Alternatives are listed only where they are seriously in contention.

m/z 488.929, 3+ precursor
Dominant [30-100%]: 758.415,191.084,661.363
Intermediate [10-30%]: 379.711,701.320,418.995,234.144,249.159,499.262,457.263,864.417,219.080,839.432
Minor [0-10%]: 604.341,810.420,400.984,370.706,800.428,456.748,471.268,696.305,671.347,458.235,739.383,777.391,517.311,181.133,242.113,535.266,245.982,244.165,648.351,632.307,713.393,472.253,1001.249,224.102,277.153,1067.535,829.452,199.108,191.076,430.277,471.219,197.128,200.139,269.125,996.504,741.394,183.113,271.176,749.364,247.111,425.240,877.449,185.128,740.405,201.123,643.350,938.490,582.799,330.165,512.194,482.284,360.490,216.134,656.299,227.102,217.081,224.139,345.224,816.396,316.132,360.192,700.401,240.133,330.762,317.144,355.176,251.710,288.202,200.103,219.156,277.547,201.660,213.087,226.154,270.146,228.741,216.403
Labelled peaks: y3+ (345.224), y4+ (482.284), y6+ (739.383), y7+ (810.420), y8+ (996.504), y9+ (1067.535), y10++ (582.799), b2+ (200.139), b2-NH3+ (183.113)
Likeliest peptide: KATPAWAQEHAVR
Conf.: probable
PTMs: none
Monoisotopic mass: 1463.7633 Da
Explained intensity: 6%
Species: Chlorobaculum tepidum
Observed mass: 1463.765 Da
Residues whose order the peaks leave open: K1-A2, Q8-E9, A11-R13

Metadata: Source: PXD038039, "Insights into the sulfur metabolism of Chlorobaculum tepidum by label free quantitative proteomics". Sample: Chlorobaculum tepidum TLS. Sample conditions: material: whole cell lysate; time: 40 hours post incubation. Enzyme: trypsin. The method of fragmentation was HCD.